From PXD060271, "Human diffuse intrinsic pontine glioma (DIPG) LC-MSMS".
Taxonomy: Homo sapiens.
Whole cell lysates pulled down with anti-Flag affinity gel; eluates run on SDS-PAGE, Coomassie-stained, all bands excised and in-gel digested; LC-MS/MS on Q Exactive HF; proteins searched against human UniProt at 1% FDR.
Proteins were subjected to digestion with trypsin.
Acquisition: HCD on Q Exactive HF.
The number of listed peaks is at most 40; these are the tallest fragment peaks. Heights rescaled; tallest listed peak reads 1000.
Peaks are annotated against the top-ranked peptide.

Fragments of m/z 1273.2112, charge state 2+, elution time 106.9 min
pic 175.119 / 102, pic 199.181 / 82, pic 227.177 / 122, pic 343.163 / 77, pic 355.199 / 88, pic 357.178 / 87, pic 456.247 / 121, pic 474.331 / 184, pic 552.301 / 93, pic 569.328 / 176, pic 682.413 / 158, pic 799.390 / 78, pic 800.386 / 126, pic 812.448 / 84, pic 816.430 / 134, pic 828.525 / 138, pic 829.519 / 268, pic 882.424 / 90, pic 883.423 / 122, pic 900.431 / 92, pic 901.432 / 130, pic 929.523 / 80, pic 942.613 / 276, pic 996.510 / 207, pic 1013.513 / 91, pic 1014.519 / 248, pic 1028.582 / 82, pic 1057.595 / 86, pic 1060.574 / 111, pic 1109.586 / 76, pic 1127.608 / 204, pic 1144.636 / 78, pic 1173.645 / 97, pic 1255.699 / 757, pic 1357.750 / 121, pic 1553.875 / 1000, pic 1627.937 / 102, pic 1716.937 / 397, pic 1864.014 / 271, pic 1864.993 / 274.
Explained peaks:
199.181 a2
227.177 b2
343.163 int(VEN)
357.178 int(ENL)
456.247 int(IVEN)
552.301 b5-17
569.328 b5
682.413 b6
812.448 b7-17
816.430 y6
929.523 y7
1028.582 y8
1357.750 y11
1553.875 y13
1716.937 y14
1864.014 y15
Proposed sequence: IIVENLFYPVTLDVLH[Carbamidomethyl]QIFSK (confidence 0.35); else another sequence or form (confidence 0.65)